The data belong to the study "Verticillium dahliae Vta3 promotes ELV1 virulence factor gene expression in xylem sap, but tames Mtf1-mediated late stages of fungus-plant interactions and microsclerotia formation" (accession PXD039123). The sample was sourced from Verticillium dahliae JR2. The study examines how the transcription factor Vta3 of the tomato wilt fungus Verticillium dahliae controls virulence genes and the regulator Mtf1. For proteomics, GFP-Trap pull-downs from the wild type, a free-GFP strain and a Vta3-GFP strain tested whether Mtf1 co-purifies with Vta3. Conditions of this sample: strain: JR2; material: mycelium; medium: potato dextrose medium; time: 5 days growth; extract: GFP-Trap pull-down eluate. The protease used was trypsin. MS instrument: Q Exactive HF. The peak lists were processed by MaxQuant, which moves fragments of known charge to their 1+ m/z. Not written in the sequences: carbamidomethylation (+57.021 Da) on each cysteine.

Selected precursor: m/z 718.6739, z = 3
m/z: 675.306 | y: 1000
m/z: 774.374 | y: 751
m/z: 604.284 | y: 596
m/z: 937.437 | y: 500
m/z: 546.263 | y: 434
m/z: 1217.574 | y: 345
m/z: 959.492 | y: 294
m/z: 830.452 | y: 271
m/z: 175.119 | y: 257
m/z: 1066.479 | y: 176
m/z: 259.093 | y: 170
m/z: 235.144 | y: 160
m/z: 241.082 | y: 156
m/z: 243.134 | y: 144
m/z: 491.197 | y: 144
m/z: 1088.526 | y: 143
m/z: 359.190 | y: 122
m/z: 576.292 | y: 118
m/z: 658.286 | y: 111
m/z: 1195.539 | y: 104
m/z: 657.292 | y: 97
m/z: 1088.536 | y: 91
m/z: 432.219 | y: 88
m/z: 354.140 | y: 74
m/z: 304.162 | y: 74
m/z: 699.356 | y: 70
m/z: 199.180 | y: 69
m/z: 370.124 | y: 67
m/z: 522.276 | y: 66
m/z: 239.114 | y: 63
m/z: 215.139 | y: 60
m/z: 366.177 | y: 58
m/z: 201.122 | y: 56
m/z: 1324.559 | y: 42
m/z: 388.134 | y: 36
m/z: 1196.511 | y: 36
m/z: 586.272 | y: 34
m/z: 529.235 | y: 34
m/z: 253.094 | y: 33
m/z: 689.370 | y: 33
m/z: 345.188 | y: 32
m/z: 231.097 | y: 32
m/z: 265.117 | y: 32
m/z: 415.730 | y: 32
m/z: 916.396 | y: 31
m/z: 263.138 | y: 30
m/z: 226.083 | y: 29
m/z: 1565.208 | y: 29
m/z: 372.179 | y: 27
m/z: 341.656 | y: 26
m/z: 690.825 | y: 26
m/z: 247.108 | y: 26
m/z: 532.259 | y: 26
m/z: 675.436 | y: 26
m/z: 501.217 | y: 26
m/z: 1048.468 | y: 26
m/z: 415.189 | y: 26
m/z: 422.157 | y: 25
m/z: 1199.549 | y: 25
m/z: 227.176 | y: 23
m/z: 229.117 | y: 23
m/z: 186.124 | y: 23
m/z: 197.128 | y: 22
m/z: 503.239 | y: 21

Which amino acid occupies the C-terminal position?
Arginine (R)

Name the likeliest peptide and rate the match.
{"THDHLILEEEYVENQER": "secure"}

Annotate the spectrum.
175.12 y1, 199.18 LI-CO internal, 201.12 VE-CO internal, 215.14 LE-CO internal, 227.18 LI internal, 229.12 VE internal, 231.10 EE-CO internal, 235.14 YV-CO internal, 239.11 b2, 241.08 EE-H2O internal, 243.13 LE internal, 253.09 HD internal, 259.09 EE internal, 263.14 YV internal, 304.16 y2, 354.14 b3, 359.19 b6++, 366.18 DHL internal, 370.12 EEE-H2O internal, 372.18 LEE internal, 388.13 EEE internal, 415.19 y3-NH3, 415.73 b7++, 422.16 EEY internal, 432.22 y3, 491.20 b4, 501.22 LEEE internal, 503.24 HDHL internal, 529.24 y4-NH3, 546.26 y4, 576.29 a5, 586.27 b5-H2O, 604.28 b5, 657.29 y5-H2O, 675.31 y5, 690.83 b11++, 699.36 b6-H2O, 774.37 y6, 830.45 b7, 937.44 y7, 959.49 b8, 1048.47 y8-H2O, 1066.48 y8, 1088.54 b9, 1217.57 b10, 1324.56 y10

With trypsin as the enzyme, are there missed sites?
No, none.

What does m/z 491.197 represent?
Ion: b4. m/z: 491.197. Corresponds to the first 4 residues (THDH), charge 1+.